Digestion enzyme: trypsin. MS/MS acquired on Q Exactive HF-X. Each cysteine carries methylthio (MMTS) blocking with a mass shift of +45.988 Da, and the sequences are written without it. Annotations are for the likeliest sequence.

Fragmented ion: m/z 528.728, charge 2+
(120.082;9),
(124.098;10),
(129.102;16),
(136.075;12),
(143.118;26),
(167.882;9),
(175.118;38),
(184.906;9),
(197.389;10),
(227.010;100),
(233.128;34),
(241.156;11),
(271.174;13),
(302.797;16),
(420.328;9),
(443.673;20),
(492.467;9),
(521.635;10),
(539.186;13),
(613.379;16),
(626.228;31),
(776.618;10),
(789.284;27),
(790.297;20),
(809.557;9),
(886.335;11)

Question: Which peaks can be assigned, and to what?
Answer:
* 539.186 = y4+
* 626.228 = y5+ +S
* 789.284 = y6+ +Y
* 886.335 = y7+ +P
* 443.673 = y7++
* 129.102 = y1-H2O+
* 143.118 = a2+
* 136.075 = Imm-Y

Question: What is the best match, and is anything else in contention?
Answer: GLPYSCNEK
Confidence in the match: 99%

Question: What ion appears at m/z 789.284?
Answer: m/z 789.284 = y6+; the last 6 residues (YSCNEK), charge 1+.

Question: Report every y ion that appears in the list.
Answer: y4, y5, y6 and y7.

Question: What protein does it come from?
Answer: G-rich sequence factor 1 (GRSF1, Q12849), residues 256 to 264.